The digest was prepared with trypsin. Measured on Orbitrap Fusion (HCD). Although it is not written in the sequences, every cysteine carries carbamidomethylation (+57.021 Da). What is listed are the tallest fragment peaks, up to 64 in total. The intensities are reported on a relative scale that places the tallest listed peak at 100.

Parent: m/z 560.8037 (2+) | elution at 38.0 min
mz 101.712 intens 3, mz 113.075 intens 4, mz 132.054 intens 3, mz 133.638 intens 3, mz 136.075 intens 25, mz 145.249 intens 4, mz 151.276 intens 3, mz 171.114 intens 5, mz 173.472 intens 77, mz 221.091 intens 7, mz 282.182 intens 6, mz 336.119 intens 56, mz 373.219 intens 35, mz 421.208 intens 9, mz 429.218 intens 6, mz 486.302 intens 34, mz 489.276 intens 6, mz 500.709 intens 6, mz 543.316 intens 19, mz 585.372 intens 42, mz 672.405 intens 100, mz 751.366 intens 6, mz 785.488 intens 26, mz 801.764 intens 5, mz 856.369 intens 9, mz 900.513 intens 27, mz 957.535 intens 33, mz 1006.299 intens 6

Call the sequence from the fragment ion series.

Charge 2+ and m/z 560.8037 put the neutral mass of the precursor at 1119.593 Da.

In the y series, reading runs from the C-terminus and begins at water plus a proton (19.018):
y(n) 373.219: +354.201 = a stretch of undetermined residues
y(n) 486.302: +113.083 = L/I
y(n) 585.372: +99.070 = V
y(n) 672.405: +87.033 = S
y(n) 785.488: +113.083 = L/I
y(n) 900.513: +115.025 = D
y(n) 957.535: +57.022 = G
Final y -> MH+: 163.07 = Y

b ions in order from the N-terminus, measured from a proton (1.007):
b2 221.091: +220.084 = possibly G + Y (order not shown)
b3 336.119: +115.028 = D

Reading, N- to C-terminus: YGDLSVL<354.201> (unresolved stretches are given as masses). Mass does not tell L from I, so L stands for either.

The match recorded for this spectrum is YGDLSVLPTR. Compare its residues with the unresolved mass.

The gap of 354.201 is PTR, calculated 354.202.
The whole peptide comes to 1119.592 Da, against 1119.593 measured.

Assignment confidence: 99%
Annotated peaks:
Imm-Y 136.075
b2 221.091
b3 336.119
y3 373.219
y4 486.302
y5 585.372
y6 672.405
y7 785.488
y8 900.513
y9 957.535